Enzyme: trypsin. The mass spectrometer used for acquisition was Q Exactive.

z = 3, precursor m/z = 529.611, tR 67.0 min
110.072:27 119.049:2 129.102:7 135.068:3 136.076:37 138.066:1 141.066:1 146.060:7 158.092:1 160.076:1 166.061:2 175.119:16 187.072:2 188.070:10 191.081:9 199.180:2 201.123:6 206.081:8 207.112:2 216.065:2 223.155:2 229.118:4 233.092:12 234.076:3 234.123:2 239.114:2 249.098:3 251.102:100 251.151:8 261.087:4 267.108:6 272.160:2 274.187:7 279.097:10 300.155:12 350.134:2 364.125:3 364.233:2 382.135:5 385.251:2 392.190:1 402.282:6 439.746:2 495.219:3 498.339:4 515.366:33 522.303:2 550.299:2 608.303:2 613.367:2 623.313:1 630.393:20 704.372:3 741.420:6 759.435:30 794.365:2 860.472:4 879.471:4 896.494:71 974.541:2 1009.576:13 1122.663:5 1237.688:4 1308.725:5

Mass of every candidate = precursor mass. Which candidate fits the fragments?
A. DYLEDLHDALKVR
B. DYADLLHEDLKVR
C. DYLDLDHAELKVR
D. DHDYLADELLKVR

Select B (DYADLLHEDLKVR). Matches among the b and y ions: 6 for A, 13 for B, 6 for C and 4 for D.

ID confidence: confident, 99%
Explained peaks: 110.072 H immonium | 136.076 Y immonium | 158.092 y1-NH3 | 175.119 y1 | 187.072 int. AD | 201.123 int. DL-CO | 223.155 int. LH-CO | 229.118 int. DL | 239.114 int. HE-CO | 249.098 int. HE-H2O | 251.102 a2 | 251.151 int. LH | 261.087 b2-H2O | 267.108 int. HE | 274.187 y2 | 279.097 b2 | 300.155 int. ADL | 350.134 b3 | 364.125 int. HED-H2O | 364.233 int. LLH | 382.135 int. HED | 385.251 y3-NH3 | 402.282 y3 | 439.746 y7-H2O^2 | 495.219 int. LHED | 498.339 y4-NH3 | 515.366 y4 | 613.367 y5-NH3 | 630.393 y5 | 741.420 y6-H2O | 759.435 y6 | 879.471 y7-NH3 | 896.494 y7 | 1009.576 y8 | 1122.663 y9 | 1237.688 y10 | 1308.725 y11